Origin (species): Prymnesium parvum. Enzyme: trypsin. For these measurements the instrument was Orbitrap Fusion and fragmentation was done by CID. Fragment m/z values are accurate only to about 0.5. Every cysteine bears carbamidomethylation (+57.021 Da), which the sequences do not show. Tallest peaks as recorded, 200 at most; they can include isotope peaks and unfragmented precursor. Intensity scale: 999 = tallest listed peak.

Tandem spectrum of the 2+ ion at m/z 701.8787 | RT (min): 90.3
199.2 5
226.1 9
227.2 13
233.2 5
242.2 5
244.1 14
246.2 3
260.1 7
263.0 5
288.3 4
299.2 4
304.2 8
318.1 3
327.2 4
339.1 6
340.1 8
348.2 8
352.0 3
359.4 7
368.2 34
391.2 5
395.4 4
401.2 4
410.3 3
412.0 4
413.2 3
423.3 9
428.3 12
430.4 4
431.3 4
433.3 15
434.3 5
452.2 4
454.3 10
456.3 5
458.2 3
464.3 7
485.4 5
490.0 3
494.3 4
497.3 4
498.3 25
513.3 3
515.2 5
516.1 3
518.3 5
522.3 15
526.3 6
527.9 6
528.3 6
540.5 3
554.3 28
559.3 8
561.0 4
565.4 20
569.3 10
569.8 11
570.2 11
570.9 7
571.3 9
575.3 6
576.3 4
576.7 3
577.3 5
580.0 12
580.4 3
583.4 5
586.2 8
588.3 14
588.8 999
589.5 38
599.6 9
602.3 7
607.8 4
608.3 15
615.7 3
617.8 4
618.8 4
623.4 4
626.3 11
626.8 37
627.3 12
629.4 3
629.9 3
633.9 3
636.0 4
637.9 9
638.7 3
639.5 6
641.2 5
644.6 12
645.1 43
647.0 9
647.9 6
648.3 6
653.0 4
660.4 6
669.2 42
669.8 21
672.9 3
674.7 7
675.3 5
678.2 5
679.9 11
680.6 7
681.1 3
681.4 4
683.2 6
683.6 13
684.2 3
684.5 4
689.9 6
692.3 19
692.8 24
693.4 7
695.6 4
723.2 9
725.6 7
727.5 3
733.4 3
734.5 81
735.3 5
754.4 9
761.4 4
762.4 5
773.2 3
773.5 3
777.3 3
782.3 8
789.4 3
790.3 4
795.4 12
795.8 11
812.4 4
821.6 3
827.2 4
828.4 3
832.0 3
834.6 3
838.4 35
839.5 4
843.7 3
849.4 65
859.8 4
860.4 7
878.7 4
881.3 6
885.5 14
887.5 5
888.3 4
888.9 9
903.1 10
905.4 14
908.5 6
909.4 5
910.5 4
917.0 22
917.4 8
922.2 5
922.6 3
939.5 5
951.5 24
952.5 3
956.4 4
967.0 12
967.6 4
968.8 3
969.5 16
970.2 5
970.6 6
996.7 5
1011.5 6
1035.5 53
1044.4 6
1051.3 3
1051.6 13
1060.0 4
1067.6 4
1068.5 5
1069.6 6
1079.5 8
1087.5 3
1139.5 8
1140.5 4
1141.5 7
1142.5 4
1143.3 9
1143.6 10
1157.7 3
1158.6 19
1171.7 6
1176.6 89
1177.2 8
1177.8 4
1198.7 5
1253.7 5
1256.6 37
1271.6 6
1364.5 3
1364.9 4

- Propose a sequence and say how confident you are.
  1. ILPQLDDGSGFIK [confident, 99%]

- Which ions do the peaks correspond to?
  838.4,y(8)
951.5,y(9)
1176.6,y(11)
588.8,y(11)^2
565.4,b(5)
1256.6,b(12)
692.8,precursor-H2O^2
839.5,y(8) iso1
952.5,y(9) iso1